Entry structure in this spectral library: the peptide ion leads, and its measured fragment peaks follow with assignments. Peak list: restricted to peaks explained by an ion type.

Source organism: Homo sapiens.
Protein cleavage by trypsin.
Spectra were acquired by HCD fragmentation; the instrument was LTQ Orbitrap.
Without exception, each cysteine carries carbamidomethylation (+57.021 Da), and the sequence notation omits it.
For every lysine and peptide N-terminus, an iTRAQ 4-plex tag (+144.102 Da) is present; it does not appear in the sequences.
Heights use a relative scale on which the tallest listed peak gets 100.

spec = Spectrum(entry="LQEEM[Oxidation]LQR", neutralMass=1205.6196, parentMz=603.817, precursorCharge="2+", masses=[112.087,145.108,158.092,175.119,258.194,303.179,386.253,416.262,487.301,499.299,515.295,571.818,594.809,595.303,628.341,644.338,692.340,727.376,757.384,791.375,885.443], heights=[2.22,10.27,3.66,6.84,2.79,2.62,5.18,4.71,2.60,15.53,14.15,100.00,2.33,2.29,11.02,11.91,2.29,8.15,9.51,2.66,10.24], label=["imm(R-17)","tag ion","y1-17","y1","b1","y2","b2","y3","a3","y4-64","b3","precursor-64(2+)","precursor-18(2+)","precursor-17(2+)","y5-64","b4","y5","b5-64","y6-64","b5","y7-64"])
Assignment confidence: 0.99